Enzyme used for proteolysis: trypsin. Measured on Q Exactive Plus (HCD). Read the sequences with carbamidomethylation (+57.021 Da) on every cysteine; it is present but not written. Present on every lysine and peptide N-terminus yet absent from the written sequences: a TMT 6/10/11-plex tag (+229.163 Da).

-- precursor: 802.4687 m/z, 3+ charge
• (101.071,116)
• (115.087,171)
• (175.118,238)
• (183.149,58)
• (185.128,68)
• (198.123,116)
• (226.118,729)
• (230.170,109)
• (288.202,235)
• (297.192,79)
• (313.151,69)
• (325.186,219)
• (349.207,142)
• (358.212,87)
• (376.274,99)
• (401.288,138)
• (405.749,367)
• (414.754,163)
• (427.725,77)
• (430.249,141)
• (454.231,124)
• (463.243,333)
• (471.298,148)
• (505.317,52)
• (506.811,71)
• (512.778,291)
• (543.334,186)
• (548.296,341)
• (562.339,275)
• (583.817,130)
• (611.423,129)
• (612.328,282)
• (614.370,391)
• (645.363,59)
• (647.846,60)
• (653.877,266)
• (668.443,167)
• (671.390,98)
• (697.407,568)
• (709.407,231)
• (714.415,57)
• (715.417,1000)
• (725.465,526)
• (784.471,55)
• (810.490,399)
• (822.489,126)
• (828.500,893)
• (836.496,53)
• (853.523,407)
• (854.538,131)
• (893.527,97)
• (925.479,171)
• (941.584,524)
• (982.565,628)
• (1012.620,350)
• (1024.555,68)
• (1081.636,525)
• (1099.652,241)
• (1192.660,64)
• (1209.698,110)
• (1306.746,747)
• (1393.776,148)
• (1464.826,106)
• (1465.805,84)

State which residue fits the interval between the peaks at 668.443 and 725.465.
The residue matching the gap of 57.022 is glycine (G), residue mass 57.021.

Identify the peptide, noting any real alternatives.
AELATILASPQVEQGGPIILR
Certainty: 99%

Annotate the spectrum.
101.071: Q immonium; 175.118: y1; 185.128: internal LA; 198.123: internal PQ-CO; 226.118: internal PQ; 230.170: intact tag; 288.202: y2; 313.151: internal SPQ; 325.186: internal PQV; 401.288: y3; 430.249: b2; 454.231: internal PQVE; 543.334: b3; 611.423: y5; 614.370: b4; 645.363: y12-NH3++; 653.877: y12++; 668.443: y6; 715.417: b5; 725.465: y7; 810.490: b6-H2O; 828.500: b6; 836.496: y8-NH3; 853.523: y8; 941.584: b7; 982.565: y9; 1012.620: b8; 1081.636: y10; 1099.652: b9; 1192.660: y11-NH3; 1209.698: y11; 1306.746: y12; 1393.776: y13; 1464.826: y14

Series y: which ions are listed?
y1, y2, y3, y5, y6, y7, y8, y9, y10, y11, y12, y13 and y14.

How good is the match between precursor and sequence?
The error is -2.1 ppm, given a calculated m/z of 802.4704.

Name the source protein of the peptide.
OmpA-like domain-containing protein (EKJ_02700, A0A3T1CER2), residues 76 to 96 (shared; other genes: 1).

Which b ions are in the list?
b2, b3, b4, b5, b6, b7, b8 and b9.